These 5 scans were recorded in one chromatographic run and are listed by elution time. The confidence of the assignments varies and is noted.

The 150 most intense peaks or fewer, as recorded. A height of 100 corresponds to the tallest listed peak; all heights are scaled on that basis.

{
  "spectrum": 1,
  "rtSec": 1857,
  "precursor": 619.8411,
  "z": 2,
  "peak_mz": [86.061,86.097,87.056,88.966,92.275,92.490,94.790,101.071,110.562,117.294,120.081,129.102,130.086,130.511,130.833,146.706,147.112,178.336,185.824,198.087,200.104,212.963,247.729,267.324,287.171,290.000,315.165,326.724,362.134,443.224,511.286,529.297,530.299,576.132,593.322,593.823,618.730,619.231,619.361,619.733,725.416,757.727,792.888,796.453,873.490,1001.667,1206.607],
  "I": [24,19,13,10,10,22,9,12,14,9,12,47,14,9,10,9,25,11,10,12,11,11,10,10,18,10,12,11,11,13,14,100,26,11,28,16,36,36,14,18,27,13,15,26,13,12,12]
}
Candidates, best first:
1. ASGVQAPVPPSTK [90%]
Bond coverage: 5 of 12 | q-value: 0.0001 | Taxon: Sparus aurata | Observed mass: 1237.668 Da
Peak identities: Q immonium 101.071 | y1-H2O 129.102 | y1-NH3 130.086 | y1 147.112 | b3-H2O 198.087 | a4 287.171 | b4 315.165 | b5 443.224 | y5-H2O 511.286 | y5 529.297 | y5 isotope 530.299 | y7 725.416 | y8 796.453

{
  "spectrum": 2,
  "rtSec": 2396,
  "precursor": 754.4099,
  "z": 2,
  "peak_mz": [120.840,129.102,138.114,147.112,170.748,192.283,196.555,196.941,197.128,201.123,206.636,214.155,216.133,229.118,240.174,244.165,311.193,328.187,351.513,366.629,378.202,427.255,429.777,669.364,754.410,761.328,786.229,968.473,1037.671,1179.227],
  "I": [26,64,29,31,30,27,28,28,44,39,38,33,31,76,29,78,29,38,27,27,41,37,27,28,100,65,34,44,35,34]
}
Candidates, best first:
1. EVVVIHQDQEALK [90%]
Bond coverage: 5 of 12 | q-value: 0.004 | Taxon: Sparus aurata | Observed mass: 1506.805 Da
Peak identities: y1-H2O 129.102 | y1 147.112 | a2 201.123 | b2 229.118 | b3 328.187 | b4 427.255 | p++ 754.410 | y8 968.473

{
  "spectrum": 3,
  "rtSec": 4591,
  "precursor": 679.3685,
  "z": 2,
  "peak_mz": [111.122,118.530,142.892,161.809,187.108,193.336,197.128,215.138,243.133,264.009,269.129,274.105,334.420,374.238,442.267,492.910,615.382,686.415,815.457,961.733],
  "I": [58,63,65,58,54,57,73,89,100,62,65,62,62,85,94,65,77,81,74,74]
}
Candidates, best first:
1. ELSNVEALQNLK [90%]
Bond coverage: 5 of 11 | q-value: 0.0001 | Taxon: Sparus aurata | Observed mass: 1356.722 Da
Peak identities: a2 215.138 | b2 243.133 | y3 374.238 | y5 615.382 | y6 686.415 | y7 815.457

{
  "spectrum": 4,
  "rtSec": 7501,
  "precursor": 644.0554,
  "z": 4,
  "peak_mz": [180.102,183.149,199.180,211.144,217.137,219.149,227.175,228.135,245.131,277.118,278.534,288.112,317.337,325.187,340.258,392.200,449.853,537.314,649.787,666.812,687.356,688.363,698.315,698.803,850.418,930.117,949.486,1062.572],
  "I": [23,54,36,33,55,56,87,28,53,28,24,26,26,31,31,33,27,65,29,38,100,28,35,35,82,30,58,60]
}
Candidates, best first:
1. IMFVFESPLNPGNEEM[Oxidation]GHHLMK [35%]
2. IMFVFESPLNPGNEEMGHHLM[Oxidation]K [20%]
3. another sequence or form [45%]
Too few site-determining ions to place the modification firmly.
Observed mass: 2572.192 Da
Peak identities (best match): a2 217.137 | b2 245.131 | b3 392.200 | y11++ 649.787 | y12++ 698.315

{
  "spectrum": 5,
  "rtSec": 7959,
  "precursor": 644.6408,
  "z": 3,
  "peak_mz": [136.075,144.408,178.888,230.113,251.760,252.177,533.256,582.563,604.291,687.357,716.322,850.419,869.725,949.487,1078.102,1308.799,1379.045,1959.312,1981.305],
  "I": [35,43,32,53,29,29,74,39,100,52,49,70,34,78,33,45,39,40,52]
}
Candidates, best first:
1. TQLEELEDELQAAEDAK [60%]
2. another sequence or form [40%]
Observed mass: 1930.901 Da
Peak identities: b2 230.113 | y5 533.256 | y6 604.291

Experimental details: The sample was obtained from Sparus aurata. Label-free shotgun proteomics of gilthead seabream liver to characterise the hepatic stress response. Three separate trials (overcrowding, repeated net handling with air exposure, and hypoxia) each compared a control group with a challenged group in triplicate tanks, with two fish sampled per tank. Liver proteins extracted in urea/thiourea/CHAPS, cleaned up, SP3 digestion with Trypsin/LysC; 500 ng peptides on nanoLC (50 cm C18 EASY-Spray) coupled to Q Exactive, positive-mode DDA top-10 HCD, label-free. Conditions of this sample: material: liver; trial: overcrowding; time: 54 days. Digested with trypsin. The peptides were measured on Q Exactive.